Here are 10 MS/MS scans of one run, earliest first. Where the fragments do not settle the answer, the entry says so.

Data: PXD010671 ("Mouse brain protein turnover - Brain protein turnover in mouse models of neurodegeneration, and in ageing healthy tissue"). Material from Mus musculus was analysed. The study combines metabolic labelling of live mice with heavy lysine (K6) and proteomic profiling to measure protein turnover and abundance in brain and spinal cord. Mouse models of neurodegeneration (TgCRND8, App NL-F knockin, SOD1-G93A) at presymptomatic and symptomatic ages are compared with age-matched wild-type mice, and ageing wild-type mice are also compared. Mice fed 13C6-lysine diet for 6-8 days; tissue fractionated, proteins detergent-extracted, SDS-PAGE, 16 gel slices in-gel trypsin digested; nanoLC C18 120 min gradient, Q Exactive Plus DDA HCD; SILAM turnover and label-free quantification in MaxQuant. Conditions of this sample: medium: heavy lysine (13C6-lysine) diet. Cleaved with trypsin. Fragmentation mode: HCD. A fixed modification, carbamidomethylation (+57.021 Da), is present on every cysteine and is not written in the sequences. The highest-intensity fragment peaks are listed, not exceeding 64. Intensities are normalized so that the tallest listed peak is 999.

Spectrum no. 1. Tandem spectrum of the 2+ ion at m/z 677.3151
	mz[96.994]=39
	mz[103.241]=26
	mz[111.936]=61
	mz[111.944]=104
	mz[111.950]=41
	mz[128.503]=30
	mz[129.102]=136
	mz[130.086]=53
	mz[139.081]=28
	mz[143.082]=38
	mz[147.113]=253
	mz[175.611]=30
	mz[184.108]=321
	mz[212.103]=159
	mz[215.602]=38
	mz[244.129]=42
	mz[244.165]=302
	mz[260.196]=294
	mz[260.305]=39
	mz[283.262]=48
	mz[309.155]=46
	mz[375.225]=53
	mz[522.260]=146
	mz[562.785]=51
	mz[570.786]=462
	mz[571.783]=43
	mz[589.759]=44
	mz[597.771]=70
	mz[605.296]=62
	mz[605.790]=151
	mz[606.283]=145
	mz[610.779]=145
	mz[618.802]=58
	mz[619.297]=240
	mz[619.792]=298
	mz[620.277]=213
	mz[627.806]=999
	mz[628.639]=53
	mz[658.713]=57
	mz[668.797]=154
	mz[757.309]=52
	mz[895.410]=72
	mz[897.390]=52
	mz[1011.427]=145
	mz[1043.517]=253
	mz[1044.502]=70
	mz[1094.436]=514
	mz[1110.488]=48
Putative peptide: AATTNPSQGEDLK plus a sodium ion in place of a proton (+21.982 Da), site not determined
Match probability: 90%
Peak identities: 129.10 y1-18; 130.09 y1-17; 143.08 b2; 147.11 y1; 244.13 b3; 260.20 y2; 375.23 y3; 597.77 y11-17^2; 606.28 y11^2; 668.80 parent-17^2; 895.41 y8; 1094.44 b11; 1110.49 y10

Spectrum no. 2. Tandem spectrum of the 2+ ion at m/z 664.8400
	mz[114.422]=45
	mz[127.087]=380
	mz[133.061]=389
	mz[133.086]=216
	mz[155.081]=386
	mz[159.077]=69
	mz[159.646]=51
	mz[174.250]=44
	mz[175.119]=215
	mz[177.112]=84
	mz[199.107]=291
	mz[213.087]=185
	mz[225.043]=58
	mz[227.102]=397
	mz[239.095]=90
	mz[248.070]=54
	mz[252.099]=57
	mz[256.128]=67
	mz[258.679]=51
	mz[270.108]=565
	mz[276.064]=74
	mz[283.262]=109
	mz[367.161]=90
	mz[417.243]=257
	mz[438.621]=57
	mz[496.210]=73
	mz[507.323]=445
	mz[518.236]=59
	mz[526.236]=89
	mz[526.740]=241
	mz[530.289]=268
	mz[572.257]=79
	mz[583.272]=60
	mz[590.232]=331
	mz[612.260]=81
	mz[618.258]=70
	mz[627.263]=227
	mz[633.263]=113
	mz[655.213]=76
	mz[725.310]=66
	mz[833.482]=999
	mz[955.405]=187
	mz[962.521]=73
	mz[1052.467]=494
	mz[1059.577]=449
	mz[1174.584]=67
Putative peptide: GPDPEPTQPGTVK[+6.0201]
Match probability: 80%
Peak identities: 127.09 a2; 155.08 b2; 159.08 int GT; 199.11 int PT; 213.09 int PD; 227.10 int PE; 252.10 b3-18; 256.13 int PGT; 270.11 b3; 367.16 b4; 417.24 y8^2; 507.32 y5; 530.29 y10^2; 833.48 y8; 962.52 y9; 1059.58 y10

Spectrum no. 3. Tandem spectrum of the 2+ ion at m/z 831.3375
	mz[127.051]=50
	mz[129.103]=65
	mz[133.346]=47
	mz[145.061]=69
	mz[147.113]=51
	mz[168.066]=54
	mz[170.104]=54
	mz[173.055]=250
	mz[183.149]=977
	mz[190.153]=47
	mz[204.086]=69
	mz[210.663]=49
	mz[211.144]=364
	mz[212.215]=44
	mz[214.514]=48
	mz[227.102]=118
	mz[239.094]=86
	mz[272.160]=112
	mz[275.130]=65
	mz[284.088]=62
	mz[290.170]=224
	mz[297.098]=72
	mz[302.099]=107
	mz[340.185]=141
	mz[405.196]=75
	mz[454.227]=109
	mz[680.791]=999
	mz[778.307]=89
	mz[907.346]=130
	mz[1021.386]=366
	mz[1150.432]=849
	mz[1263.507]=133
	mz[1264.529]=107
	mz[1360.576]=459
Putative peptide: DGEPIENEEEDDE[+14.0157]K
Match probability: 90%
Peak identities: 129.10 y1-18; 145.06 a2; 147.11 y1; 173.06 b2; 183.15 int PI-28; 211.14 int PI; 227.10 int EP; 272.16 y2-18; 284.09 b3-18; 290.17 y2; 302.10 b3; 340.19 int EPI; 405.20 y3; 454.23 int PIEN; 680.79 y11^2; 778.31 y6; 907.35 y7; 1021.39 y8; 1150.43 y9; 1263.51 y10; 1360.58 y11

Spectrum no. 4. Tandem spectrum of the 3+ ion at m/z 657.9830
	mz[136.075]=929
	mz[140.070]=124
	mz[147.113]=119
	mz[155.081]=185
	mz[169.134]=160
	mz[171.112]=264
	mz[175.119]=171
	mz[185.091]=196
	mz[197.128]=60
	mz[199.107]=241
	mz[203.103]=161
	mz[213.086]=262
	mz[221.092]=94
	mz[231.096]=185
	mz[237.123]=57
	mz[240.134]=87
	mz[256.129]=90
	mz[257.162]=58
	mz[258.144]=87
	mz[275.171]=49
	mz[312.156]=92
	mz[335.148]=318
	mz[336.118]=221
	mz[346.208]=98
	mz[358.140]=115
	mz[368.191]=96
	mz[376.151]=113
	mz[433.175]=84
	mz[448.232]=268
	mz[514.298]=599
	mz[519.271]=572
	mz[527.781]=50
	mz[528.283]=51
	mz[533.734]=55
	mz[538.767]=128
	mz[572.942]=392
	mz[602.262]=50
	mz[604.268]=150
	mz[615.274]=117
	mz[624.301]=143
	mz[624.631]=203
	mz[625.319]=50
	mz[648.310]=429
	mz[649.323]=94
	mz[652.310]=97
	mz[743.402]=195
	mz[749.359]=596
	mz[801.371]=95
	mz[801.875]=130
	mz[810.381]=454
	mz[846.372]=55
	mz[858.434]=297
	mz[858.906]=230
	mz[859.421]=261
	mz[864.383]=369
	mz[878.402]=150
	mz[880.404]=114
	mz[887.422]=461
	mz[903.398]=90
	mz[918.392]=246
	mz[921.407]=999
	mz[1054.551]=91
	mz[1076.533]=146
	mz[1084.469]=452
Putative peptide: TPGPPSSQGSPVDTQPAAQK + a sodium ion in place of a proton (+21.982 Da) (site open)
Match probability: 90%
Peak identities: 147.11 y1; 171.11 a2; 199.11 b2; 240.13 int PAA; 256.13 b3; 257.16 y2-18; 258.14 y2-17; 275.17 y2; 346.21 y3; 368.19 int QPAA; 514.30 y5; 538.77 y10^2; 572.94 y17^3; 624.30 b7; 652.31 parent-17^3; 743.40 y7; 801.37 y16-18^2; 801.88 y16-17^2; 810.38 y16^2; 858.91 y17^2; 878.40 b10-18; 880.40 y8; 887.42 y18^2; 1076.53 y10

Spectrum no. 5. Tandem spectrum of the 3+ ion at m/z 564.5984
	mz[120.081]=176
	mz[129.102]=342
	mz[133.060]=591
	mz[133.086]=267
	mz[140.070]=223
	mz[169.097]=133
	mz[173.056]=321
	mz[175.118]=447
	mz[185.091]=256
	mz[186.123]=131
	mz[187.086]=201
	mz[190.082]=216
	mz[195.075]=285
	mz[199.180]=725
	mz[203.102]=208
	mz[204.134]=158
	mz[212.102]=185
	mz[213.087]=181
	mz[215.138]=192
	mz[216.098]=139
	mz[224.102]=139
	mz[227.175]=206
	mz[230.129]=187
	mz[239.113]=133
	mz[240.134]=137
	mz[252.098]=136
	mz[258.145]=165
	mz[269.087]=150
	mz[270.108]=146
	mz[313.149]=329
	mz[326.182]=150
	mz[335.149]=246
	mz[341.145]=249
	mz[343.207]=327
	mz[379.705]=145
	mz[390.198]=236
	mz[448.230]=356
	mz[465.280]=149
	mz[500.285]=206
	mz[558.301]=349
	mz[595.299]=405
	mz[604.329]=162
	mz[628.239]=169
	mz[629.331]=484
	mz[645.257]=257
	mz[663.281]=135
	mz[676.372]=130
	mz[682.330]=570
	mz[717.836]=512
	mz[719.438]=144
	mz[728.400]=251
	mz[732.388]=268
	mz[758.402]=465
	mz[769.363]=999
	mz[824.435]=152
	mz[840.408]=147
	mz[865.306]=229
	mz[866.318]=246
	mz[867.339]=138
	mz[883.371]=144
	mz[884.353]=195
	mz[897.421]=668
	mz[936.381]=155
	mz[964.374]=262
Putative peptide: AWGNNQDGVVASQPAR with a sodium ion in place of a proton (+21.982 Da) (unlocalised)
Match probability: 40%
Peak identities: 175.12 y1; 230.13 a2; 326.18 y3-17; 343.21 y3; 558.30 y5; 629.33 y6; 717.84 y14^2; 728.40 y7; 865.31 b8; 964.37 b9

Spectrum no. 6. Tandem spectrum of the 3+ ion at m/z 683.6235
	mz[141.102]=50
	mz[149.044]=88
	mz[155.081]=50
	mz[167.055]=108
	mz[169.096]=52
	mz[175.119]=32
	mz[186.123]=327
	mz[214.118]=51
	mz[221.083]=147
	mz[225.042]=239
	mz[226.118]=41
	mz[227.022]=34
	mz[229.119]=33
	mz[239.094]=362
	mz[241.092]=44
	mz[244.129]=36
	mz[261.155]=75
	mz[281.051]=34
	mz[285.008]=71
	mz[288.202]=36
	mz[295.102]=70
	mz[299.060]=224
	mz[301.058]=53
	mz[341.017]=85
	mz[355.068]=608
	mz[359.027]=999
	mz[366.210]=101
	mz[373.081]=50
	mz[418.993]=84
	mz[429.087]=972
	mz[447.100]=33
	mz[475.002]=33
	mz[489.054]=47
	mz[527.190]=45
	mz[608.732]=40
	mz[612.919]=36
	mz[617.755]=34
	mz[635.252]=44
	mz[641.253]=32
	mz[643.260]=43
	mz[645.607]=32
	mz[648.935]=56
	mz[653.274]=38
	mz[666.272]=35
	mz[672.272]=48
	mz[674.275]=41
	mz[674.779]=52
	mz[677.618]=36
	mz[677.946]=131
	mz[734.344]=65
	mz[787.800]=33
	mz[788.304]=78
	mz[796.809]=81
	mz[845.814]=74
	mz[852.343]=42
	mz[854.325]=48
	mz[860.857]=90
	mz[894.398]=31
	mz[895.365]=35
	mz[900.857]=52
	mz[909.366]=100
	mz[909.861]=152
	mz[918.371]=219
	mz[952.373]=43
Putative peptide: NVDKNDEAEYVCIAENK and a calcium ion in place of two protons (+37.947 Da), position not fixed by the fragments
Match probability: 90%
Peak identities: 186.12 a2; 214.12 b2; 244.13 y2-17; 261.16 y2; 527.19 b9^2; 617.76 y10^2; 645.61 y16^3; 677.62 parent-18^3; 677.95 parent-17^3; 734.34 y6; 787.80 y13-18^2; 788.30 y13-17^2; 796.81 y13^2; 852.34 y14-17^2; 860.86 y14^2; 909.37 y15-18^2; 909.86 y15-17^2; 918.37 y15^2

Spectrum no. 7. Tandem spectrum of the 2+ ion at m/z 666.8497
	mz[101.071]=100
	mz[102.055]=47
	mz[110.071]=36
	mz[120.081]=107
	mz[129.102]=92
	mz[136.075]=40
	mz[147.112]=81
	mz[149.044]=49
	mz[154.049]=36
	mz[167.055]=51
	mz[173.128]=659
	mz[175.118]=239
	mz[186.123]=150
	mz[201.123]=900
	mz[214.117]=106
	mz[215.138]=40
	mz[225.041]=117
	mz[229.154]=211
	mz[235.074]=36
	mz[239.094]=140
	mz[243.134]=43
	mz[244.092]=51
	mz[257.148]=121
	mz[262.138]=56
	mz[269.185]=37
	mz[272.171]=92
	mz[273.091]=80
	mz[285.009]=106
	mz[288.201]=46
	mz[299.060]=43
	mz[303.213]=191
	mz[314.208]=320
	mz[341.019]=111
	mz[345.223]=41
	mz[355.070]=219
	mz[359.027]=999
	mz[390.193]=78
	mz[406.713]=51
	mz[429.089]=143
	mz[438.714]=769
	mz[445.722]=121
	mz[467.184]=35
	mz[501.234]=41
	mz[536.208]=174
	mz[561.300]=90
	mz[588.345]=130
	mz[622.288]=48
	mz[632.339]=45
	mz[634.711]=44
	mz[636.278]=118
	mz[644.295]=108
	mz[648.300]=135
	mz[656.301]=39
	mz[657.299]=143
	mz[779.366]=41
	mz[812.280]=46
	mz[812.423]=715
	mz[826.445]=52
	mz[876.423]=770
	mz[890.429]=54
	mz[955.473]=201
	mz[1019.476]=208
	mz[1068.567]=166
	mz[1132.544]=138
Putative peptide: TVIE[+14.0157]PM[+15.9949]ASEGLR
Match probability: 90%
Peak identities: 102.06 imm. E; 173.13 a2; 175.12 y1; 201.12 b2; 229.15 int IE[+14.0157]-28; 257.15 int IE[+14.0157]; 288.20 y2; 314.21 b3; 345.22 y3; 390.19 y7^2; 406.71 y8-64^2; 438.71 y8^2; 501.23 y9-18^2; 561.30 y5; 632.34 y6; 779.37 y7; 812.42 y8-64; 876.42 y8; 1019.48 y9; 1068.57 y10-64; 1132.54 y10

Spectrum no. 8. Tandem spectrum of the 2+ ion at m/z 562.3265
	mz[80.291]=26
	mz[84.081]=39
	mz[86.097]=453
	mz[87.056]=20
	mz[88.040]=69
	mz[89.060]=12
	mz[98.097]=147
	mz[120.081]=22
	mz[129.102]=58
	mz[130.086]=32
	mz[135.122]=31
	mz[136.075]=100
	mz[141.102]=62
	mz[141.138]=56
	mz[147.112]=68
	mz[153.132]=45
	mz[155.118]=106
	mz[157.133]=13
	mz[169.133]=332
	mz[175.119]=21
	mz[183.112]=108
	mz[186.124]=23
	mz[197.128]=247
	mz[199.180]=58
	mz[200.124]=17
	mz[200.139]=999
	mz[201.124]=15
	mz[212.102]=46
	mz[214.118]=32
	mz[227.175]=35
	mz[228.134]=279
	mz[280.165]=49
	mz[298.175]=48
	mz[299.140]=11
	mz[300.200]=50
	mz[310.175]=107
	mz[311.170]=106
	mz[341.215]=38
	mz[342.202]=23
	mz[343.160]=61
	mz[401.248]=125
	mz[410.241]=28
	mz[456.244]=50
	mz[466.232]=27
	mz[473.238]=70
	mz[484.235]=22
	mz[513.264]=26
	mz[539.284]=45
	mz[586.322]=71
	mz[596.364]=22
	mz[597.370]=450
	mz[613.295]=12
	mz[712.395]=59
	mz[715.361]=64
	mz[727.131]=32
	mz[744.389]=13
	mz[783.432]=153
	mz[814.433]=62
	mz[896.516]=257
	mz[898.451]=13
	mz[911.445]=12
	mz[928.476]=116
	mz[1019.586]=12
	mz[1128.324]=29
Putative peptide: NIIADPVTFK[+6.0201]
Match probability: 99%
Peak identities: 86.10 imm. L/I; 87.06 a1; 88.04 imm. D; 120.08 imm. F; 135.12 y1-18; 153.13 y1; 169.13 int PV-28; 183.11 int VT-18; 197.13 int PV; 199.18 int II-28; 200.14 a2; 201.12 int VT; 227.18 int II; 228.13 b2; 280.17 int PVT-18; 298.18 int PVT; 300.20 y2; 341.22 b3; 401.25 y3; 597.37 y5; 712.40 y6; 783.43 y7; 896.52 y8

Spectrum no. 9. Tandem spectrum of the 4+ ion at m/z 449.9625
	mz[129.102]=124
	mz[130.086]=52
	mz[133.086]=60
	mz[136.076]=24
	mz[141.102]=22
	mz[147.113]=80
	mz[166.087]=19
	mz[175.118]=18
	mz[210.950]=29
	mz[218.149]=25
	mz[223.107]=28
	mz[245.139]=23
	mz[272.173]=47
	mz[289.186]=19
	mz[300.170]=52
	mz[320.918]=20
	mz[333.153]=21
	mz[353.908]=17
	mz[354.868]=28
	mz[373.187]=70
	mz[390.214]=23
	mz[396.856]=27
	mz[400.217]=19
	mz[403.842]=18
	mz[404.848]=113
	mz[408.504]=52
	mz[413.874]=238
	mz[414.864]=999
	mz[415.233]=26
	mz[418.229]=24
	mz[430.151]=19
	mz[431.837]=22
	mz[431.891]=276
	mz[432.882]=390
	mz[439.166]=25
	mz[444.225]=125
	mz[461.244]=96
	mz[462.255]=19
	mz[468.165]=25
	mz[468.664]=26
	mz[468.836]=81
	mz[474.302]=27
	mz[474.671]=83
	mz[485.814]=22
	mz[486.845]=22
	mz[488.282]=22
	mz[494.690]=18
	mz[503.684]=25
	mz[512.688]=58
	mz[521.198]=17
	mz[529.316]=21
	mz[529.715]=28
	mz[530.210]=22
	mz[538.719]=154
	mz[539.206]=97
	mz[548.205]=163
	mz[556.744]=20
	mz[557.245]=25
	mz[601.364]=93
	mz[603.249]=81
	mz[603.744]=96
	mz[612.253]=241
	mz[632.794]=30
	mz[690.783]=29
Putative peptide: KFNALFAQGNYSEAAK + a calcium ion in place of two protons (+37.947 Da) (site open)
Match probability: 90%
Peak identities: 129.10 y1-18; 130.09 y1-17; 136.08 imm. Y; 147.11 y1; 218.15 y2; 289.19 y3; 333.15 int FNA; 373.19 b3-17; 390.21 b3; 439.17 y8^2; 444.23 b4-17; 461.24 b4; 494.69 y9-17^2; 529.72 y10-18^2; 530.21 y10-17^2; 538.72 y10^2; 603.25 y11-18^2; 603.74 y11-17^2; 612.25 y11^2

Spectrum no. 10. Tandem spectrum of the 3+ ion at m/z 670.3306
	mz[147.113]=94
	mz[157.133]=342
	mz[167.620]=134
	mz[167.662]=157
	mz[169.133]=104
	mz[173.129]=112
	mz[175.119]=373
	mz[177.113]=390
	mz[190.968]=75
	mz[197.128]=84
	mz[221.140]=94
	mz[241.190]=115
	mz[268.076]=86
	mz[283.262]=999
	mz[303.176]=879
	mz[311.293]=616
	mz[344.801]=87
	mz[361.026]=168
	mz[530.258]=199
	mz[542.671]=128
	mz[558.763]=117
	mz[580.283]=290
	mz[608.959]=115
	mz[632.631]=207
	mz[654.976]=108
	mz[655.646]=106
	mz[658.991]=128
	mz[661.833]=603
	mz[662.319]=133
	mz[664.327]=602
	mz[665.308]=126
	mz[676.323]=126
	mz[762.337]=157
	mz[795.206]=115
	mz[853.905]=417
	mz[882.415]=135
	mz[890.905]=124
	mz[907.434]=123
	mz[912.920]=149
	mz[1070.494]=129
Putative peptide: none found